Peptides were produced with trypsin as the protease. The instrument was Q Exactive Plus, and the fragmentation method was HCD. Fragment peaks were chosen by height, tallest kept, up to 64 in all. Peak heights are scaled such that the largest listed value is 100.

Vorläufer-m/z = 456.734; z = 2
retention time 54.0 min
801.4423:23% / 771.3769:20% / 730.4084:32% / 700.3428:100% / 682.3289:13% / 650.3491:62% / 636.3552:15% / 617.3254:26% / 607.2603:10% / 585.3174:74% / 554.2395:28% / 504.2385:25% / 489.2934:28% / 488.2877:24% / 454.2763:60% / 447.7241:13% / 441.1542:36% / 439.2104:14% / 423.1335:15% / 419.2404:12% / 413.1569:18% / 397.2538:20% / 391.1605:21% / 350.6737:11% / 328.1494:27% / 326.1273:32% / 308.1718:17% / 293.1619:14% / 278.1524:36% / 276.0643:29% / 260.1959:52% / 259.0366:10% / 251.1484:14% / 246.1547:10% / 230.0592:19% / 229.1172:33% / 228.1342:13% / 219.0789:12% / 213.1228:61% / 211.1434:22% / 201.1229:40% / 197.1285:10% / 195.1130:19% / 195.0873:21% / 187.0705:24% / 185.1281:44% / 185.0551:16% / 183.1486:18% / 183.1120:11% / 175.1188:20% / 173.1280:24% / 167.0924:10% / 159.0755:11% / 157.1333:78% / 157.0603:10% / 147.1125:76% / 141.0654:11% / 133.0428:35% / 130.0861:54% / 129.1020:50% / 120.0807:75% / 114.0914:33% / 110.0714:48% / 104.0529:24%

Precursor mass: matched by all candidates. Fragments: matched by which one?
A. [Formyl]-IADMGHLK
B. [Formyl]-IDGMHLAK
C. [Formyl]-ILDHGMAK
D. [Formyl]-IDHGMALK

A fits best. Matched b and y ions by option: 11 for A, 2 for B, 2 for C and 3 for D.

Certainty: probable
Annotation: 104.0529 = imm(M), 110.0714 = imm(H), 114.0914 = a1, 129.1020 = y1-H2O, 130.0861 = y1-NH3, 147.1125 = y1, 159.0755 = internal AD-CO, 167.0924 = internal GH-CO, 185.1281 = a2, 187.0705 = internal AD, 195.0873 = internal GH, 195.1130 = b2-H2O, 213.1228 = b2, 251.1484 = internal HL, 260.1959 = y2, 293.1619 = y5²⁺, 308.1718 = internal GHL, 326.1273 = internal MGH, 328.1494 = b3, 350.6737 = y6²⁺, 397.2538 = y3, 439.2104 = internal MGHL, 441.1542 = internal DMGH, 447.7241 = parent-H2O²⁺, 454.2763 = y4, 585.3174 = y5, 682.3289 = y6-H2O, 700.3428 = y6, 771.3769 = y7